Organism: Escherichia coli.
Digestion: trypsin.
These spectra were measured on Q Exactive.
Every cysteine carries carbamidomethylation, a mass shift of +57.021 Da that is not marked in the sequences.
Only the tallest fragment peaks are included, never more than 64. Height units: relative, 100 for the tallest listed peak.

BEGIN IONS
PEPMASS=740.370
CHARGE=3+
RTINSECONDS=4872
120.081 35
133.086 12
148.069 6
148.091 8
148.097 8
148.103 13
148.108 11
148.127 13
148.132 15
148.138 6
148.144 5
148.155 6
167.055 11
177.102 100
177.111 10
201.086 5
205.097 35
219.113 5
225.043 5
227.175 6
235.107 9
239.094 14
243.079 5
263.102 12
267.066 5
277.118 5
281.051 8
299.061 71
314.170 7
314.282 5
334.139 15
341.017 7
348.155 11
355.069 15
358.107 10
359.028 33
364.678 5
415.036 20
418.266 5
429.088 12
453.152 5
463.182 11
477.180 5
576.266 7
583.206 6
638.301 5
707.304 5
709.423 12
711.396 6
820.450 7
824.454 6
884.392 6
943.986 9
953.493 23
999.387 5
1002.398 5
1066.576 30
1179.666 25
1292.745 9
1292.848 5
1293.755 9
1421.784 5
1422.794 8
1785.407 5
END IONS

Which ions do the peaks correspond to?
418.266 is y4, 709.423 is y6 +YK, 824.454 is y7 +D, 953.493 is y8 +E, 1066.576 is y9 +L, 1179.666 is y10 +L, 1292.745 is y11 +L, 1421.784 is y12 +E, 711.396 is y12 2+, 820.450 is y14 2+ +FA, 205.097 is b2 +GF, 334.139 is b3 +E, 177.102 is a2, 314.170 is int(AEL), 348.155 is int(FAE), 463.182 is int(DFAE), 120.081 is F immonium, 1293.755 is y11 isotope, 1422.794 is y12 isotope

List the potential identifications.
GFEMDFAELLLEDYKASLK (firm)